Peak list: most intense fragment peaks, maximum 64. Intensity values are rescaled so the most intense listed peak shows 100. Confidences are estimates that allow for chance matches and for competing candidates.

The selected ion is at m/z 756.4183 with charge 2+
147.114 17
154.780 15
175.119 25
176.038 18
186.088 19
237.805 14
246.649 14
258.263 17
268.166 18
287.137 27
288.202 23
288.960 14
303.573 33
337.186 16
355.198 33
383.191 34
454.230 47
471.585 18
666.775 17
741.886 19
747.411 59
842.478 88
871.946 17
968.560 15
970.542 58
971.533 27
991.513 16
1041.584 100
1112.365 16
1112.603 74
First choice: QGTLAAQGQQLQLR [0.99]
Formula: C63H110N22O21
Theoretical neutral mass: 1510.8216 Da
Explained intensity: 61%
Protein match: G-protein coupled receptor 39 (GPR39, B4XF06)
Taxon: Bos taurus
Measured neutral mass: 1510.822 Da
Residues whose order the peaks leave open: Q1-G2, G8-Q12
Interpreted peaks:
- 175.119: y1
- 288.202: y2
- 842.478: y7
- 970.542: y8
- 1041.584: y9
- 1112.603: y10
- 186.088: b2
- 287.137: b3
- 383.191: b4-NH3
- 454.230: b5-NH3
- 747.411: parent-H2O++

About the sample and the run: Material from Bos taurus was analysed. Conditions of this sample: strain: German Holstein; material: kidney cortex and medulla; medium: total mixed ration, 15% crude protein. The sample was digested using trypsin. Instrument: Q Exactive HF.